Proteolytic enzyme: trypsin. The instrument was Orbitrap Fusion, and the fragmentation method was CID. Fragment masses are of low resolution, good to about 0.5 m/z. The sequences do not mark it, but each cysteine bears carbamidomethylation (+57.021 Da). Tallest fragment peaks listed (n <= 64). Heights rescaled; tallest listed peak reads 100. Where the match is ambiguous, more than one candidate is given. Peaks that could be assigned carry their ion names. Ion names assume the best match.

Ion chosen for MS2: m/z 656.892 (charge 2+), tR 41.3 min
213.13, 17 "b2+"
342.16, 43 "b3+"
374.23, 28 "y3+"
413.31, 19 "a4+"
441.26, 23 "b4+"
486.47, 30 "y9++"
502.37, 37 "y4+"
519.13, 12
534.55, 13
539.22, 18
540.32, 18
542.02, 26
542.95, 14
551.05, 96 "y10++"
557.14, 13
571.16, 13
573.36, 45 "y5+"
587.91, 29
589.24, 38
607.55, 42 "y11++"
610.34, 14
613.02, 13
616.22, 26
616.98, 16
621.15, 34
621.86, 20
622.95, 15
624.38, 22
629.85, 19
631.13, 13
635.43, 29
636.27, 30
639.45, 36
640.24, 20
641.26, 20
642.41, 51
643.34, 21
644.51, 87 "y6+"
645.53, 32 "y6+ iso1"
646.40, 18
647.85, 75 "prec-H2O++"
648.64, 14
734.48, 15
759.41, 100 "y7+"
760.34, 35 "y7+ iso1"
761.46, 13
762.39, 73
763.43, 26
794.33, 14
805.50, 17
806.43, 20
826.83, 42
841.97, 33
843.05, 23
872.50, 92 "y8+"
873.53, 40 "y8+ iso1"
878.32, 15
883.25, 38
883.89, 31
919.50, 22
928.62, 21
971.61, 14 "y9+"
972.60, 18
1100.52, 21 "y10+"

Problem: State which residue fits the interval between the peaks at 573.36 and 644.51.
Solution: The match is alanine (A): gap 71.15, residue mass 71.04.

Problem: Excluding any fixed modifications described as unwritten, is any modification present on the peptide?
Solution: No, none.

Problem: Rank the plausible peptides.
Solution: {"VLEVIDAAKQAR": 0.99}

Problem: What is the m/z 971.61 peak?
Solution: The peak at m/z 971.61 is the ion y9+, which here means the last 9 residues (VIDAAKQAR), charge 1+.